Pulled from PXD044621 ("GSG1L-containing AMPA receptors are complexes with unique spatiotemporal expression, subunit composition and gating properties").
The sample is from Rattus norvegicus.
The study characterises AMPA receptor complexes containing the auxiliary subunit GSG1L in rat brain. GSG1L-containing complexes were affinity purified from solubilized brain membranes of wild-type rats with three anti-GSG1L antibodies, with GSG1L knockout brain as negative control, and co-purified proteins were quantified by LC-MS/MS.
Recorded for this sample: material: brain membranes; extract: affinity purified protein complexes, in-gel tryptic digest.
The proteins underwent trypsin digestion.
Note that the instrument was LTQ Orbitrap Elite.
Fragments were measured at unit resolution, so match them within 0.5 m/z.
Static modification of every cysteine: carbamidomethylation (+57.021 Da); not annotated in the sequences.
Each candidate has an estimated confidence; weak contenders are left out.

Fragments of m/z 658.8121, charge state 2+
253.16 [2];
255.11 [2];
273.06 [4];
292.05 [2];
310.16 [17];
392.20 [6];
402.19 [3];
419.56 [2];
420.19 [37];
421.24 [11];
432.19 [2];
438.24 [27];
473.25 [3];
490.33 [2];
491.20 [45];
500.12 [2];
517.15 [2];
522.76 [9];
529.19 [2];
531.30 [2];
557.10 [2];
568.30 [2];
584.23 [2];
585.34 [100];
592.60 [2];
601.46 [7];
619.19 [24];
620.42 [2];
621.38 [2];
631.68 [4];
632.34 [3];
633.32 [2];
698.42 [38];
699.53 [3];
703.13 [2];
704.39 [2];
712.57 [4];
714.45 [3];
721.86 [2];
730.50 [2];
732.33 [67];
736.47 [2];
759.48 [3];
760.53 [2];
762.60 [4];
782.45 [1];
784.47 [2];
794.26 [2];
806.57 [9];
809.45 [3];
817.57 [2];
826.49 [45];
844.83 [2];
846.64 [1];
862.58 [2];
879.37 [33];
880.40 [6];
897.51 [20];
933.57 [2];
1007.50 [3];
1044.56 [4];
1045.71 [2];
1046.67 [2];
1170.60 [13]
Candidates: {"(+27.99)-DEFAQLFQYK": "90%"}
Modifications: formylation on the N-terminus | Elemental formula: C62H85N13O19 | Explained intensity: 83% | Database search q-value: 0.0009
Assignments: {"585.34": "y4", "732.33": "b6", "491.20": "b4", "826.49": "y6", "698.42": "y5", "420.19": "b3", "879.37": "b7", "438.24": "y3", "619.19": "b5", "897.51": "y7", "310.16": "y2", "1170.60": "b9", "522.76": "y8^2", "392.20": "a3", "273.06": "b2", "1044.56": "y8", "1007.50": "b8", "402.19": "b3-H2O", "473.25": "b4-H2O", "714.45": "b6-H2O", "809.45": "y6-NH3", "699.53": "y5 13C", "704.39": "a6", "568.30": "y4-NH3", "1045.71": "y8 13C", "255.11": "b2-H2O"}